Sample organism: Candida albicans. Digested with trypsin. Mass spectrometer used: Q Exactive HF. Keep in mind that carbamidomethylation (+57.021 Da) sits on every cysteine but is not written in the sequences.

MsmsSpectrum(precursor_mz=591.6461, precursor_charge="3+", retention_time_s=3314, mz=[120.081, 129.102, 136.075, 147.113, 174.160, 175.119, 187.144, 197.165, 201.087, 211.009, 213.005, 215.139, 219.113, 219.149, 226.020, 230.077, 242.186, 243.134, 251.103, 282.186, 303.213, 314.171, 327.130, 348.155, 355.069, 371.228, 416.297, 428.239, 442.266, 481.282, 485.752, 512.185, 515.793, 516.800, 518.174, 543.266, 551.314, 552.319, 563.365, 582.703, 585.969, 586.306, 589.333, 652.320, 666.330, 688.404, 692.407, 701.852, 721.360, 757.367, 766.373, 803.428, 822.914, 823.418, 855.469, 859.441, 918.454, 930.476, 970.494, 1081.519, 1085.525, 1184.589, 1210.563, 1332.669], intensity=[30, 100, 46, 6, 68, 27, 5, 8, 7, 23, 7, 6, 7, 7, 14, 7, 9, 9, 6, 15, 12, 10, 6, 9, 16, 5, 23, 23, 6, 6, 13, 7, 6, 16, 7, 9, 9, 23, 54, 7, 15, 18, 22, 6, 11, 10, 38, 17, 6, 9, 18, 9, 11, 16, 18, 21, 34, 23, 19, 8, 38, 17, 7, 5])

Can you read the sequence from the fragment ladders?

Precursor m/z = 591.6461, charge = 3+, neutral mass = 1771.916 Da.

For the y series, read from the C-terminus and start from water plus a proton (19.018):
y1 175.119: +156.101 = R
y2 303.213: +128.094 = K
y3 416.297: +113.084 = L/I
y4 563.365: +147.068 = F
y5 692.407: +129.042 = E
y6 855.469: +163.062 = Y
y7 970.494: +115.025 = D
y8 1085.525: +115.031 = D
y9 1184.589: +99.064 = V
Whole peptide (MH+) minus the last y ion: 588.33 = a gap (residues unknown)

b series read N-terminus first; origin at a proton (1.007):
b2 242.186: +241.179 = perhaps K + L/I (order unknown)
b3 371.228: +129.042 = E
b4 442.266: +71.038 = A
b5 589.333: +147.067 = F
b6 688.404: +99.071 = V
b7 803.428: +115.024 = D
b8 918.454: +115.026 = D
b9 1081.519: +163.065 = Y
b10 1210.563: +129.044 = E

What the steps support is [241.179]EAFVDDYEFLKR; they leave the rest open. Any L could be I.

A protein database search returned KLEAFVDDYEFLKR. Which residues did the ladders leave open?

241.179: KL, 241.179 by calculation
Whole peptide: calculated 1771.914 Da, measured 1771.916.

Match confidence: firm
Assigned peaks:
  120.081 immonium F
  136.075 immonium Y
  175.119 y1
  201.087 EA internal
  215.139 LE-CO internal
  219.113 AF internal
  242.186 b2
  243.134 LE internal
  282.186 y4++
  303.213 y2
  314.171 LEA internal
  348.155 EAF internal
  371.228 b3
  416.297 y3
  428.239 y6++
  442.266 b4
  485.752 y7++
  543.266 y8++
  563.365 y4
  585.969 p-NH3+++
  586.306 p-NH3+++ isotope
  589.333 b5
  666.330 y10++
  688.404 b6
  692.407 y5
  701.852 y11++
  757.367 y12-H2O++
  766.373 y12++
  803.428 b7
  822.914 y13++
  823.418 y13++ isotope
  855.469 y6
  918.454 b8
  970.494 y7
  1081.519 b9
  1085.525 y8
  1184.589 y9
  1210.563 b10